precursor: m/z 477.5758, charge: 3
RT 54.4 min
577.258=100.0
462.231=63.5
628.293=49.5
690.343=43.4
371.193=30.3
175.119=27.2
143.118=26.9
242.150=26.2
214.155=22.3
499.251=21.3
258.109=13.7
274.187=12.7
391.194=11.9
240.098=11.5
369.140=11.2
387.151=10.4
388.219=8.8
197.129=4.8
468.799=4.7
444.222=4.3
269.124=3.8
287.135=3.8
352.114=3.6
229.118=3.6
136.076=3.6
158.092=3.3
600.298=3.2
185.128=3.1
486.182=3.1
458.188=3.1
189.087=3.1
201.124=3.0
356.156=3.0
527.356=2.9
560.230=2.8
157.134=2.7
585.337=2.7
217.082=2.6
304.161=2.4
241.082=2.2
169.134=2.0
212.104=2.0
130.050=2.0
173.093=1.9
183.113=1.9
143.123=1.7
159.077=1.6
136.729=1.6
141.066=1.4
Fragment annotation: y1 +R 175.119, y2 +E 304.161, y3 +S 391.194, y4 +A 462.231, y5 +D 577.258, y6 +L 690.343, b2 +[Carbamidomethyl]-IA 242.150, b3 +E 371.193, b4 +Q 499.251, b5 +E 628.293, y1-NH3 158.092, y2-NH3 287.135, y4-H2O 444.222, y5-NH3 560.230, a1 143.118, a2 214.155, a5 600.298, internal AS-H2O 141.066, internal AS 159.077, internal SE-CO 189.087, internal LD-CO 201.124, internal SE 217.082, internal LD 229.118, internal EQ-H2O 240.098, internal EQ 258.109, internal EQE-H2O 369.140, internal EQE 387.151, internal AEQE 458.188
Putative IDs:
1) [Carbamidomethyl]-IAEQELLDASER, medium, 75%
2) anything else, very low, 25%
Precursor neutral mass: 1429.706 Da

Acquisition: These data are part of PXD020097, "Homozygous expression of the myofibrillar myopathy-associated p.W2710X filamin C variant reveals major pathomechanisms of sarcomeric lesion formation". The material is from Mus musculus. Sample details: material: soleus muscle fiber sarcoplasm, laser-microdissected; extract: tryptic digest. enzyme=trypsin. Spectrometer: Q Exactive.